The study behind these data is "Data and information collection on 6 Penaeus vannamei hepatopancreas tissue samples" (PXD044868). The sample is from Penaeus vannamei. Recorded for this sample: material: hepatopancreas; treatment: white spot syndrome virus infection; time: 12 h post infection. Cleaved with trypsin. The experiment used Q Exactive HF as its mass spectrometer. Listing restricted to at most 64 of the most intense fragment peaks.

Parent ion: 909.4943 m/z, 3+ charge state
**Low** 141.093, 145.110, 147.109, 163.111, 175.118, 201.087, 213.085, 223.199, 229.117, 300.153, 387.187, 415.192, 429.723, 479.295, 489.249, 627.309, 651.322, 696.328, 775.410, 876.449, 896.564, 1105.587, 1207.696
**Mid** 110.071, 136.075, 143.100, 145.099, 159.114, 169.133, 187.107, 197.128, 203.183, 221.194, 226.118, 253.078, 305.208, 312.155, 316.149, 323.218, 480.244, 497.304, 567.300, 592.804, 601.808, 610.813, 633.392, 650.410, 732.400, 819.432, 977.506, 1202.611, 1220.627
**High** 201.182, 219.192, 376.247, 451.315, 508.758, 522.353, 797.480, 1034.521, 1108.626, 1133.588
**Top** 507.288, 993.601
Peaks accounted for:
507.288: b(2)
993.601: y(6)
451.315: y(1)
376.247: b(1)
522.353: y(2)
797.480: y(4)
1133.588: b(9)
1034.521: b(8)
1108.626: y(7)
169.133: int PV-CO
197.128: int PV
1202.611: b(10)-H2O
732.400: b(4)
187.107: int VS
650.410: y(3)
497.304: y(6)²⁺
977.506: b(7)
316.149: int SVE
633.392: y(3)-NH3
159.114: int VS-CO
312.155: int VDP
1220.627: b(10)
226.118: int PQ
819.432: b(5)
1207.696: y(8)
229.117: int VE
876.449: b(6)
479.295: a(2)
300.153: int VEA
213.085: int DP
387.187: int SVEA
1105.587: a(9)
201.087: int EA
Sequence: [iTRAQ8plex]-AMPQSGTGVSVEAVDPVFQAK[iTRAQ8plex] [near certain]
PTMs: an iTRAQ 8-plex tag on the N-terminus and an iTRAQ 8-plex tag on K21
Chemical formula: C106[13C]14H196N30[15N]2O37S
Intensity explained: 66%
Bond coverage: 16 of 20
From protein: 26S proteasome non-ATPase regulatory subunit 14 (C7M84_023808, A0A3R7NBY5)
Observed mass: 2725.461 Da
Termini: one end was not made by the enzyme
Stretches of unproven order: P3-Q4, V11-A13, P16-V17